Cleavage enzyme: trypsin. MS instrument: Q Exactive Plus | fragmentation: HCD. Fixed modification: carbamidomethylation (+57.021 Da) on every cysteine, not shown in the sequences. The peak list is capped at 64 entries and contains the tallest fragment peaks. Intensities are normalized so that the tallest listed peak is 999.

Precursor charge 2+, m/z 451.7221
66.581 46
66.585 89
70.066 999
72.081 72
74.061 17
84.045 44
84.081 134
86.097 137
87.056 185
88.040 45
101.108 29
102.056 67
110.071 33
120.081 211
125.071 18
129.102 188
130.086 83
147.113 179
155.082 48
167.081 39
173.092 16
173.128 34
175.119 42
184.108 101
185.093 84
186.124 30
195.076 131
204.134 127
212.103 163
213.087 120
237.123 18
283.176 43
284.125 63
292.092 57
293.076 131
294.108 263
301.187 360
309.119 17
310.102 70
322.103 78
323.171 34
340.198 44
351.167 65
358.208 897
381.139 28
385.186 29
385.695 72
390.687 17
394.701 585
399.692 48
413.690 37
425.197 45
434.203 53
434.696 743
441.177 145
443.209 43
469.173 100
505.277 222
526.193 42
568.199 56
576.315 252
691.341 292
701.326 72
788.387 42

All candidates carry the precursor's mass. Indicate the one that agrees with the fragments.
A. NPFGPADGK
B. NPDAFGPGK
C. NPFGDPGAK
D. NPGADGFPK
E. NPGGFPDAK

Answer: B, NPDAFGPGK. Ion matches (b and y): 6 for A, 10 for B, 5 for C, 5 for D and 5 for E.

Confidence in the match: 0.99
Fragment ions: 70.066 [imm(P)], 358.208 [y4], 394.701 [y8++], 301.187 [y3], 691.341 [y7], 576.315 [y6], 505.277 [y5], 120.081 [imm(F)], 129.102 [y1-H2O], 87.056 [a1], 147.113 [y1], 212.103 [b2], 84.081 [imm(K-NH3)], 195.076 [b2-NH3], 204.134 [y2], 213.087 [internal PD], 184.108 [a2], 185.093 [internal PD-CO], 130.086 [y1-NH3], 385.695 [y8-H2O++], 310.102 [b3-NH3], 284.125 [internal PDA], 155.082 [internal GP], 88.040 [imm(D)], 340.198 [y4-H2O], 443.209 [precursor-NH3++], 283.176 [y3-H2O], 788.387 [y8], 186.124 [y2-H2O], 101.108 [imm(K)], 381.139 [b4-NH3], 309.119 [b3-H2O]